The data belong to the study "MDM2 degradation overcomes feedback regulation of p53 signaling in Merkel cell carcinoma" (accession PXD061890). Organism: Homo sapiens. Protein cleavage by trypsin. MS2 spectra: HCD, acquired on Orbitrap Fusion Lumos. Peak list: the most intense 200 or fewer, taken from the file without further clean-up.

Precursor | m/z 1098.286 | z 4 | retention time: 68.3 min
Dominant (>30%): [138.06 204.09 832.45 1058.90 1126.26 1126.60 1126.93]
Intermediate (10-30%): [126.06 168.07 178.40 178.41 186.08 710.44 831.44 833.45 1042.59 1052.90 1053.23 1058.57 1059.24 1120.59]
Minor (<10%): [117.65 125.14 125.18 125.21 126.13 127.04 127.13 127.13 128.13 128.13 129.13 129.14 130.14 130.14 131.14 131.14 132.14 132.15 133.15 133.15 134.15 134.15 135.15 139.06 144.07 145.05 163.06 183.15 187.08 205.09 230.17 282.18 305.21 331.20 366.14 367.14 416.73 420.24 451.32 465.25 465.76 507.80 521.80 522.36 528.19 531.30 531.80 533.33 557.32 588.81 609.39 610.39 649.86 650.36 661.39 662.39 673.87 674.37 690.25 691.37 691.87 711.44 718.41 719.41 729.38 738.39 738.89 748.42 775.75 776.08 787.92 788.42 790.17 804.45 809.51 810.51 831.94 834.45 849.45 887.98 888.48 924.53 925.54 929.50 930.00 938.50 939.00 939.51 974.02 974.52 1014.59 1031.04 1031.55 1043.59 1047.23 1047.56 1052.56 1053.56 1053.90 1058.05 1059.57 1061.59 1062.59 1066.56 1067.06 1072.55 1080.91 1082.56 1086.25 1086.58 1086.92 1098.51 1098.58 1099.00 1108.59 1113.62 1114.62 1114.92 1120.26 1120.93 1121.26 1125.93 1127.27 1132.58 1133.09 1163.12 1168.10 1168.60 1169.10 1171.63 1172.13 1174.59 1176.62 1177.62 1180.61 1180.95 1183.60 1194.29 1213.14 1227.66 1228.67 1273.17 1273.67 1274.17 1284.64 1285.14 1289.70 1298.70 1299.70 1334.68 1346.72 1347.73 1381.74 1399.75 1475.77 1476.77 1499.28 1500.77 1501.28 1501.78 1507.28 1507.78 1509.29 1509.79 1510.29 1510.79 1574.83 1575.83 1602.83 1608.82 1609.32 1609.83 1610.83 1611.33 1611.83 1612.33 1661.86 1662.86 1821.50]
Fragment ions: y1 at 451.32, y2 at 522.36, y3 at 609.39, y4 at 710.44, y5 at 809.51, y6 at 924.53, y7 at 1061.59, y7++ at 531.30, y8 at 1176.62, y8++ at 588.81, y10 at 1346.72, y10++ at 673.87, y11 at 1475.77, y11++ at 738.39, y12 at 1574.83, y12++ at 787.92, y13 at 1661.86, y13++ at 831.44, y14++ at 887.98, y15++ at 938.50, y16++ at 974.02, y17++ at 1031.04, y18++ at 1066.56, y20++ at 1171.63, b1 at 420.24, b2 at 533.33, b3 at 661.39, b4 at 718.41, b5 at 832.45, b6 at 929.50, b7 at 1042.59, b8 at 1113.62, b9 at 1227.66, b10 at 1298.70, y11-H2O++ at 729.38, y18-NH3++ at 1058.05, y20-NH3++ at 1163.12, b11-H2O at 1381.74, b20-NH3++ at 1174.59, a5 at 804.45, a7 at 1014.59, ox HexNAc fragment at 138.06, ox HexNAc fragment at 144.07, ox HexNAc-2H2O at 168.07, ox HexNAc-H2O at 186.08, ox HexNAc at 204.09, ox HexHexNAc at 366.14, ox Hex2HexNAc at 528.19, Y0+++ at 1058.57, Y1+++ at 1126.26, internal PIA at 282.18, whole tag at 305.21, reporter ion at 126.13, reporter ion at 127.13, reporter ion at 127.13, reporter ion at 128.13, reporter ion at 128.13, reporter ion at 129.13, reporter ion at 129.14, reporter ion at 130.14, reporter ion at 130.14, reporter ion at 131.14, reporter ion at 131.14, reporter ion at 132.14, reporter ion at 132.15, reporter ion at 133.15, reporter ion at 133.15, reporter ion at 134.15, reporter ion at 134.15, reporter ion at 135.15, ox HexNAc fragment M+1 at 139.06, ox HexNAc-H2O M+1 at 187.08, ox HexNAc M+1 at 205.09, ox HexHexNAc M+1 at 367.14, y7++ M+1 at 531.80, y3 M+1 at 610.39, b3 M+1 at 662.39, y10++ M+1 at 674.37, y4 M+1 at 711.44, b4 M+1 at 719.41, y11++ M+1 at 738.89, y12++ M+1 at 788.42, y5 M+1 at 810.51, y13++ M+1 at 831.94, b5 M+1 at 833.45, b5 M+2 at 834.45, y14++ M+1 at 888.48, y6 M+1 at 925.54, y15++ M+1 at 939.00, y15++ M+2 at 939.51, y16++ M+1 at 974.52, y17++ M+1 at 1031.55, b7 M+1 at 1043.59, Y0+++ M+1 at 1058.90, Y0+++ M+2 at 1059.24, Y0+++ M+3 at 1059.57, y7 M+1 at 1062.59, y18++ M+1 at 1067.06, b8 M+1 at 1114.62, Y1+++ M+1 at 1126.60, Y1+++ M+2 at 1126.93, Y1+++ M+3 at 1127.27, y20++ M+1 at 1172.13, y8 M+1 at 1177.62, b9 M+1 at 1228.67, b10 M+1 at 1299.70, y10 M+1 at 1347.73, y11 M+1 at 1476.77, y12 M+1 at 1575.83, y13 M+1 at 1662.86
Best hit: (+304.21)-DLQGNPIAN(+1216.42)ATISVEGIDHDVTSAK(+304.21) (prob. 90%)
Mods: a TMTpro tag on the N-terminus, an N-glycan of composition HexNAc2Hex5 on N9 and a TMTpro tag on K25 | Molecular formula: C170[13C]14H303N35[15N]4O82 | Bonds covered: 23 of 24 | Protein: Carboxypeptidase E (CPE, P16870) | Position in protein: 382-406 | Taxon: Homo sapiens | Residues the ladder does not order: G16-I17